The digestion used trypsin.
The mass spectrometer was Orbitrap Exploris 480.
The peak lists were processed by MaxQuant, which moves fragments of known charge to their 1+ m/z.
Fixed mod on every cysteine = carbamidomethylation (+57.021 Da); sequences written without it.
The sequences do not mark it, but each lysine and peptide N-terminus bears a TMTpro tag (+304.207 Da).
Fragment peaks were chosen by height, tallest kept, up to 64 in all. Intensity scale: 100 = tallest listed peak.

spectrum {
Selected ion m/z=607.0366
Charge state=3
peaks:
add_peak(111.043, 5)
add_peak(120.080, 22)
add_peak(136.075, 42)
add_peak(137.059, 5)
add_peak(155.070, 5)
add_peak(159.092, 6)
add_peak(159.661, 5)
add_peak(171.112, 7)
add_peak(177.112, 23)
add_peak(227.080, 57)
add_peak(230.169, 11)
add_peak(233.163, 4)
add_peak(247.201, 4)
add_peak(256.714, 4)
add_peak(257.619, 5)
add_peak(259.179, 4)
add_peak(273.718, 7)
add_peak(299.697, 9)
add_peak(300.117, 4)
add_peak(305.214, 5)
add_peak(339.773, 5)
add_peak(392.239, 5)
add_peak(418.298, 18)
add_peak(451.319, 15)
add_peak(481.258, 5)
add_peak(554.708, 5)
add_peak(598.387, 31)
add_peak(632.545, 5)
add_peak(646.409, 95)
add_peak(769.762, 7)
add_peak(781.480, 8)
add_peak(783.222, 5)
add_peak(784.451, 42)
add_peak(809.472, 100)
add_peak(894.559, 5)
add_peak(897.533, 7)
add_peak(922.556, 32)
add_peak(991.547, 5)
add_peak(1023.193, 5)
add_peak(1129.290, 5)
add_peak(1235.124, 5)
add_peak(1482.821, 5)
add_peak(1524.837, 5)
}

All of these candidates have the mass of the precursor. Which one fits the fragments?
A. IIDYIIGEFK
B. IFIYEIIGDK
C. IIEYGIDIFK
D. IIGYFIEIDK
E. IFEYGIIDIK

Choice A (IIDYIIGEFK). Series b and y, matched ions: 9 for A, 2 for B, 4 for C, 2 for D and 2 for E.

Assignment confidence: secure, 99%
Ions assigned: 120.080 is immonium F | 136.075 is immonium Y | 171.112 is internal IG | 299.697 is y_2(2+) | 305.214 is cleaved tag | 418.298 is b_1 | 451.319 is y_1 | 598.387 is y_2 | 646.409 is b_3 | 781.480 is a_4 | 784.451 is y_4 | 809.472 is b_4 | 894.559 is a_5 | 897.533 is y_5 | 922.556 is b_5